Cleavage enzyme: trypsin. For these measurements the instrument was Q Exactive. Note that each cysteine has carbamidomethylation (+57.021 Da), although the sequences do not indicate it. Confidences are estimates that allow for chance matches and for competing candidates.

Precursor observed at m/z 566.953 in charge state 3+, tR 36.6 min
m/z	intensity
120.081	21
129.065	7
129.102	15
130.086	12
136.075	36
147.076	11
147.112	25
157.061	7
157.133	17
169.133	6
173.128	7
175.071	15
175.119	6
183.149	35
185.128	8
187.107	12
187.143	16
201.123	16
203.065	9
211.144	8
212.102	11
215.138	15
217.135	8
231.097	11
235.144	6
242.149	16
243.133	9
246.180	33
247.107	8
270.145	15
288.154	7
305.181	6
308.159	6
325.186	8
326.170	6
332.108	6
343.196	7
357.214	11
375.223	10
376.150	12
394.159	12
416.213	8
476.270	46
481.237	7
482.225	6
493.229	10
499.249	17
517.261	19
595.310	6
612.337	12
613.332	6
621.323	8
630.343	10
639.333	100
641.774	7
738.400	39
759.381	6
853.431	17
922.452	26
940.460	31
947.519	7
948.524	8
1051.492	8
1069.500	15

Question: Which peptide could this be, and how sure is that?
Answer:
1) SSLQTLESDVYTEVK 99%

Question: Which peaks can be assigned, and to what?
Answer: 129.102 = y1-H2O; 130.086 = y1-NH3; 136.075 = Imm-Y; 147.076 = a2; 147.112 = y1; 157.061 = b2-H2O; 173.128 = int SL-CO; 175.071 = b2; 187.143 = int TL-CO; 201.123 = int SL; 203.065 = int SD; 215.138 = int TL; 231.097 = int TE; 242.149 = int LQ; 243.133 = int LE; 246.180 = y2; 270.145 = b3-H2O; 288.154 = b3; 325.186 = int LQT-H2O; 332.108 = int ESD; 343.196 = int LQT; 357.214 = y3-H2O; 375.223 = y3; 376.150 = int YTE-H2O; 394.159 = int YTE; 416.213 = b4; 476.270 = y4; 493.229 = int VYTE; 499.249 = b5-H2O; 517.261 = b5; 612.337 = b6-H2O; 621.323 = y5-H2O; 630.343 = b6; 639.333 = y5; 738.400 = y6; 759.381 = b7; 853.431 = y7; 922.452 = y8-H2O; 940.460 = y8; 1051.492 = y9-H2O; 1069.500 = y9

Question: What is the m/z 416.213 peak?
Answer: m/z 416.213 is labelled b4, which refers to the first 4 residues (SSLQ), charge 1+.

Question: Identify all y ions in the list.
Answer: y1, y2, y3, y4, y5, y6, y7, y8 and y9.